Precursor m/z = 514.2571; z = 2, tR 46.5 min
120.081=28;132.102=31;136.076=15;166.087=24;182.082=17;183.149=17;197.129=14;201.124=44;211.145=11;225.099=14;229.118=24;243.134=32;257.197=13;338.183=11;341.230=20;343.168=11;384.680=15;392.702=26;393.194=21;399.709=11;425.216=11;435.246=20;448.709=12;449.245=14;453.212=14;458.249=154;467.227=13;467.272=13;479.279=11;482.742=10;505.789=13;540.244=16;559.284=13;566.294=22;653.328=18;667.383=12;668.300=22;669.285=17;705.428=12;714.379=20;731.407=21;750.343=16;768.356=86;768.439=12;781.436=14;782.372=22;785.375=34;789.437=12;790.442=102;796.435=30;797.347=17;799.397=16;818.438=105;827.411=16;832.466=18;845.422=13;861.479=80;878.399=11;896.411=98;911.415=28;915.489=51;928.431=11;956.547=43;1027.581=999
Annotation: 132.102 [y1], 201.124 [a2], 229.118 [b2], 243.134 [y2-NH3], 384.680 [b7++], 425.216 [a4], 448.709 [b8++], 453.212 [b4], 566.294 [b5], 653.328 [b6], 750.343 [b7-H2O], 768.356 [b7], 782.372 [y7-NH3], 799.397 [y7], 878.399 [b8-H2O], 896.411 [b8], 911.415 [y8-NH3], 928.431 [y8]
Peptide call: VESHLSDQL [near certain, 99%]
Formula: C43H70N12O17
Precursor mass error: +1.4 ppm
Intensity explained: 19%
Bond coverage: 7 of 8
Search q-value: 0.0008
Taxon: Homo sapiens
Neutral mass: 1026.500 Da
Stretches of unproven order: S3-H4

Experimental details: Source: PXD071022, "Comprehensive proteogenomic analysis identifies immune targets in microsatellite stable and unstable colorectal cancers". Source organism: Homo sapiens. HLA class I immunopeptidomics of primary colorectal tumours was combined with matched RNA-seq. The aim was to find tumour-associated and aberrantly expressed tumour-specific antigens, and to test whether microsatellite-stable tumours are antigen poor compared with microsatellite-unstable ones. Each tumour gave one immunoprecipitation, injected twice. Peptides analyzed as is, no protease digest. MS instrument: Orbitrap Ascend.